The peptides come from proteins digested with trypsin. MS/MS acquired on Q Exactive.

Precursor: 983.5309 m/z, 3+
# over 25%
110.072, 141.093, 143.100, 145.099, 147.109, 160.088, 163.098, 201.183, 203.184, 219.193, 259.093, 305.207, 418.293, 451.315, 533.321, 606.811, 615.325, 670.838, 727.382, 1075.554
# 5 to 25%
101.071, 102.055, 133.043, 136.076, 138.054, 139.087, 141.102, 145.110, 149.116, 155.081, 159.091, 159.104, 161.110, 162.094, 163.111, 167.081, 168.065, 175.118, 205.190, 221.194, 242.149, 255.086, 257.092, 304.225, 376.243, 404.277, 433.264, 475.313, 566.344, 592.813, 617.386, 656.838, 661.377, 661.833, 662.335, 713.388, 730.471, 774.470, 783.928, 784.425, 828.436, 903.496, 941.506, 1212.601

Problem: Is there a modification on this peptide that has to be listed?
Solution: Modified: yes (an iTRAQ 8-plex tag on the N-terminus, deamidation on N19 and an iTRAQ 8-plex tag on K20).

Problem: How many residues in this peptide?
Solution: The peptide is 20 residues long.

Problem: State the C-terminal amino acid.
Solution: K, lysine.

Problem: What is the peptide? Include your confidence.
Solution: [+304.2054]-IDQLEGDHQLIQEALIFDN[+0.9840]K[+304.2054]
Confidence: 0.99
Also possible: none found

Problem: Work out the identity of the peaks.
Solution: y(1) 451.32; y(2) 566.34; y(4) 828.44; b(1) 418.29; b(2) 533.32; b(3) 661.38; b(4) 774.47; b(5) 903.50; b(7) 1075.55; b(8) 1212.60; b(8)++ 606.81; b(9)++ 670.84; b(10)++ 727.38; b(11)++ 783.93; b(9)-H2O++ 661.83; b(9)-NH3++ 662.34; imm Q 101.07; imm E 102.06; imm H 110.07; b(11)++ isotope 784.43

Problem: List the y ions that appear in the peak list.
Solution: y1, y2 and y4.